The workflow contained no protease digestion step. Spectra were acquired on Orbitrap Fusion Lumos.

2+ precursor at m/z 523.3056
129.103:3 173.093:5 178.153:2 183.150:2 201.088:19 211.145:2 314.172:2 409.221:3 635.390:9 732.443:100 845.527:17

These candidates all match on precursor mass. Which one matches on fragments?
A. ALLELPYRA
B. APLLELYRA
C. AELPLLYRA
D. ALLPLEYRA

C, which is AELPLLYRA.

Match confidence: 95%
Alternatives: AELPLFRSL, 5%
What each peak is for the leading candidate: y3+ +YRA (409.22); y5+ +LL (635.39); y6+ +P (732.44); y7+ +L (845.53); b2+ +AE (201.09); b3+ +L (314.17); a2+ (173.09); internal LP-CO (183.15); internal LP (211.15)